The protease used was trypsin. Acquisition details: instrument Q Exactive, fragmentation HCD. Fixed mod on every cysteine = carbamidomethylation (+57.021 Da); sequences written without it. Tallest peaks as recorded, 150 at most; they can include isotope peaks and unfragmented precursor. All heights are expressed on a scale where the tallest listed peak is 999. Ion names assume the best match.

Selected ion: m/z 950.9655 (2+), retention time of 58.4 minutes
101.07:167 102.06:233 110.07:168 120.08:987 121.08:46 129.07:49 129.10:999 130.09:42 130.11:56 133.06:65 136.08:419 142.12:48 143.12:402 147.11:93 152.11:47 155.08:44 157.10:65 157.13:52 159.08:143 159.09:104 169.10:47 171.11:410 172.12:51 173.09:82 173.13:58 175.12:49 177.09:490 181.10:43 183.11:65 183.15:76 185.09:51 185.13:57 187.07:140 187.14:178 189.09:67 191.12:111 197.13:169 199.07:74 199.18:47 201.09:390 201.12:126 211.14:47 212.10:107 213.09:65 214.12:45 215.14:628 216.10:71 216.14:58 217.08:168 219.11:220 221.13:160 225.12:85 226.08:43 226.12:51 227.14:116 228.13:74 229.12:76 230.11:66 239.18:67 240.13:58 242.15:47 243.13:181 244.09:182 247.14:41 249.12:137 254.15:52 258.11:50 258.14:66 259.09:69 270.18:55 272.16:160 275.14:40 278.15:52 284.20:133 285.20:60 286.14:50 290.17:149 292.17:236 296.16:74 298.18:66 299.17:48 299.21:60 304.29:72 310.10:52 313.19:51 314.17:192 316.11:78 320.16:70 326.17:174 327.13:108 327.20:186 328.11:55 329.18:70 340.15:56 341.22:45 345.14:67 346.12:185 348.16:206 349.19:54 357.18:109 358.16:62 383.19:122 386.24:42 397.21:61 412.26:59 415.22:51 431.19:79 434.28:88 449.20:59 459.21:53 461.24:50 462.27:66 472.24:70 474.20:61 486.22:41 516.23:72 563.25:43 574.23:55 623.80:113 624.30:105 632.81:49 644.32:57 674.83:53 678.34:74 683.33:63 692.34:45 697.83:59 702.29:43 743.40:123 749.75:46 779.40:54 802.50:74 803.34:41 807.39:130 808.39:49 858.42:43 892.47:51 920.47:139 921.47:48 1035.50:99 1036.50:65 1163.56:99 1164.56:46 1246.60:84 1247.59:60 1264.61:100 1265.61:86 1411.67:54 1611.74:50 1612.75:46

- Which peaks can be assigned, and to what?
  101.07 imm(Q), 102.06 imm(E), 120.08 imm(F), 121.08 imm(F) M+1, 136.08 imm(Y), 159.08 y2-H2O, 177.09 y2, 240.13 internal GIS-H2O, 258.14 internal GIS, 272.16 y3-H2O, 275.14 b2-NH3, 290.17 y3, 292.17 b2, 296.16 internal AEL-H2O, 299.21 internal KGI, 314.17 internal AEL, 320.16 internal TFA, 327.13 internal DQT-H2O, 328.11 internal SEE-H2O, 340.15 internal ELD-H2O, 345.14 internal DQT, 346.12 internal SEE, 348.16 internal FAE, 349.19 b3, 357.18 internal LDQ, 358.16 internal ELD, 386.24 internal KGIS, 415.22 internal AELT, 434.28 a4, 449.20 internal TFAE, 459.21 internal ISEE, 461.24 internal FAEL, 462.27 b4, 472.24 y5-H2O, 486.22 internal ELDQ, 623.80 b11-H2O²⁺, 624.30 b11-H2O²⁺ M+1, 632.81 b11²⁺, 678.34 b6, 697.83 b12-NH3²⁺, 779.40 a7, 807.39 b7, 808.39 b7 M+1, 892.47 a8, 920.47 b8, 921.47 b8 M+1, 1035.50 b9, 1163.56 b10, 1164.56 b10 M+1, 1246.60 b11-H2O, 1264.61 b11, 1265.61 b11 M+1, 1411.67 b12, 1611.74 b14, 1612.75 b14 M+1

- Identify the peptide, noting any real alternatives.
  #1 YKGISEELDQTFAELTG (almost certain)

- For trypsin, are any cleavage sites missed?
  Cleavage did not occur after K2; the total is 1.

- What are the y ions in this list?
  y2 and y3.

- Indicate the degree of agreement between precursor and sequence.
  Theory gives m/z 950.9624; the error is then +3.3 ppm.

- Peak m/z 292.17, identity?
  The peak at m/z 292.17 is b2: the first 2 residues (YK), charge 1+.